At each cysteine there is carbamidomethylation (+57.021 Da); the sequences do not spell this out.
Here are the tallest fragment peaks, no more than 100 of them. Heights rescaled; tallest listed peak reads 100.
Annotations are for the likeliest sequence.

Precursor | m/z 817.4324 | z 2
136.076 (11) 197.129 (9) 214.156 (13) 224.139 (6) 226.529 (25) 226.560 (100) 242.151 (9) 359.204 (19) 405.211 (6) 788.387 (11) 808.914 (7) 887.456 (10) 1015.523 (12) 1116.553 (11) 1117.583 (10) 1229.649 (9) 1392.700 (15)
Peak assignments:
359.204 → y3
788.387 → y7
887.456 → y8
1015.523 → y9
1116.553 → y10
1229.649 → y11
1392.700 → y12
242.151 → b2
405.211 → b3
224.139 → b2-H2O
214.156 → a2
808.914 → precursor-NH3++
136.076 → imm. Y
Call: QLYLTQVLNSDPSR - high
Modifications: none
Calculated monoisotopic mass: 1632.8471 Da
Error: +1.9 ppm
Bonds covered: 7 of 13
Observed mass: 1632.850 Da
Order not shown by the fragments: Q1-L2, L8-D11, P12-R14

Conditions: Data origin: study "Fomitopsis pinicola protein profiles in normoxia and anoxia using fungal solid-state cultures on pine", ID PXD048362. The specimen is from Fomitopsis pinicola. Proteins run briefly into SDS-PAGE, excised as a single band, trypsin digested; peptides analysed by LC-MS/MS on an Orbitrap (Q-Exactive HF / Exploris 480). Digestion enzyme: trypsin. Data were collected on Orbitrap Exploris 480.